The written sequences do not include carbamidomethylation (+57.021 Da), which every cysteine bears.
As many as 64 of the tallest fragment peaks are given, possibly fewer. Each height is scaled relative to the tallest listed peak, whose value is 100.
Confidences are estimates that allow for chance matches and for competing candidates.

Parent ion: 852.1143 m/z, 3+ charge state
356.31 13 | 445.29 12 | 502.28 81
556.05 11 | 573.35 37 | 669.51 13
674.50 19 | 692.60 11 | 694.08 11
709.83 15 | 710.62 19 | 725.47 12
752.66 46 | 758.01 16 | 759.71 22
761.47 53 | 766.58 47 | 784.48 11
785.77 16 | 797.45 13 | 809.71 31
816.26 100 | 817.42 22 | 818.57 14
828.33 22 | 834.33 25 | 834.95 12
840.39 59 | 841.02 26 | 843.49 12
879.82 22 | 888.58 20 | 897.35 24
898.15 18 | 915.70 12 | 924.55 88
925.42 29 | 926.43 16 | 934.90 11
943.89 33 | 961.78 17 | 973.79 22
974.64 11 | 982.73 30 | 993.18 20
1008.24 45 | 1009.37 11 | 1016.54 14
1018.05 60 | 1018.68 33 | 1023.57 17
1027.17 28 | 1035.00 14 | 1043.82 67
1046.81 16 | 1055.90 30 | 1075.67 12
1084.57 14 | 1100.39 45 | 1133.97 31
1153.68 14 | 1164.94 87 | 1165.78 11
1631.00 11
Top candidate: IIEIAEQENIQHIVYSTAGGVNR [0.99]
Error: +0.9 ppm
Matched intensity: 64%
Bonds covered: 16 of 22
Taxon: Staphylococcus aureus
Precursor neutral mass: 2553.321 Da
Peak identities:
b3	356.31
y4	445.29
y5	502.28
y6	573.35
b6	669.51
y7	674.50
y13-H2O^2	692.60
b12^2	709.83
y8	761.47
b13^2	766.58
b7	797.45
b14^2	816.26
y16^2	879.82
b15-H2O^2	888.58
b15^2	897.35
y9	924.55
y9 M+1	925.42
y17^2	943.89
b17-H2O^2	982.73
y18^2	1008.24
b18-H2O^2	1018.05
y10	1023.57
b18^2	1027.17
y19^2	1043.82
b19-H2O^2	1046.81
b19^2	1055.90
y20^2	1100.39
b21^2	1133.97
b10	1153.68
y21^2	1164.94
b14	1631.00

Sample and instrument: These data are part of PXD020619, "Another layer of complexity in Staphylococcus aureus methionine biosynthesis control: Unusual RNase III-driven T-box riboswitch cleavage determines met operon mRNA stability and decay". The sample derives from Staphylococcus aureus subsp. aureus str. Newman. The sample: strain: Newman; material: cells; medium: chemically defined medium without methionine; treatment: methionine addition after methionine deprivation; dose: 10 mM methionine; time: 240 min after methionine addition; method: Orbitrap Elite, label-free. Protease for the digest: trypsin. Fragmentation method: CID. Fragment m/z values are accurate only to about 0.5.